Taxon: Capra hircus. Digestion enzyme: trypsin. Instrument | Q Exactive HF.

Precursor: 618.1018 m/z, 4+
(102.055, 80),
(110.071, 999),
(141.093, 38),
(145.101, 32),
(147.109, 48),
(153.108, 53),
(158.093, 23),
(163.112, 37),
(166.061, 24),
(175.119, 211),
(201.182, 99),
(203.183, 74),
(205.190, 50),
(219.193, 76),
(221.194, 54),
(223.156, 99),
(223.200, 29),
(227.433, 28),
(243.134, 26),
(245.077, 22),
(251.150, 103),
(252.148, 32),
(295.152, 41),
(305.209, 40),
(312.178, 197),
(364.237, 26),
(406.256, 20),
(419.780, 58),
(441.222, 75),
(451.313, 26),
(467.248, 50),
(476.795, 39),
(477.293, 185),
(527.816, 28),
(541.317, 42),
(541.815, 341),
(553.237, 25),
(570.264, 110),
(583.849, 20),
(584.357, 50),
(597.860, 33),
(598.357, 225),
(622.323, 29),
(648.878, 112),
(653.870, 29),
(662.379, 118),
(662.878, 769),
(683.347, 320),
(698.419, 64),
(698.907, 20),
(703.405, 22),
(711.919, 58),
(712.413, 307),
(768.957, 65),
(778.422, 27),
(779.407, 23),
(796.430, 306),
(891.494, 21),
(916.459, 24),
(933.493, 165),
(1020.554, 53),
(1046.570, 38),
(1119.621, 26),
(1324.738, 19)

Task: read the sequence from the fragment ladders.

A neutral mass of 2468.378 Da follows from the precursor at m/z 618.1018 with charge 4+.

For the y series, read from the C-terminus and start from water plus a proton (19.018):
y1 175.119: +156.101 = R
y2 312.178: +137.059 = H
y3 441.222: +129.044 = E
y4 570.264: +129.042 = E
y5 683.347: +113.083 = L/I
y6 796.430: +113.083 = L/I
y7 933.493: +137.063 = H
y8 1046.570: +113.077 = L/I
Last y -> MH+ (whole peptide): 1422.82 = an unassigned stretch

b series, N-terminal end first, starting from the mass of a proton (1.007):
b1 406.256: +405.249 = T with the terminal +304.21
b 1324.738: +918.482 = an unassigned stretch

b 1324.738 plus y 1046.570 differs from the neutral mass plus two protons by 99.08 = V

Together the steps give (itraq8)-T<918.482>VLHLLEEHR, with each open stretch written as its mass. L stands for leucine or isoleucine, which have the same mass.

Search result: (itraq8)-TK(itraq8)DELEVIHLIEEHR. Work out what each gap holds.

918.482: K(itraq8)DELE, 918.497 by calculation
Total: 2468.385 Da calculated, 2468.378 Da from the precursor.

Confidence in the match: 99%
Peak identities: [(102.06, "immonium E"), (110.07, "immonium H"), (158.09, "y1-NH3"), (175.12, "y1"), (223.16, "internal IH-CO"), (243.13, "internal EL"), (245.08, "internal DE"), (251.15, "internal IH"), (295.15, "y2-NH3"), (312.18, "y2"), (406.26, "b1"), (419.78, "b2^2"), (441.22, "y3"), (467.25, "y7^2"), (477.29, "b3^2"), (541.82, "b4^2"), (553.24, "y4-NH3"), (570.26, "y4"), (598.36, "b5^2"), (653.87, "b6-H2O^2"), (662.88, "b6^2"), (683.35, "y5"), (703.41, "b7-H2O^2"), (712.41, "b7^2"), (768.96, "b8^2"), (778.42, "y6-H2O"), (779.41, "y6-NH3"), (796.43, "y6"), (916.46, "y7-NH3"), (933.49, "y7"), (1046.57, "y8"), (1324.74, "b6")]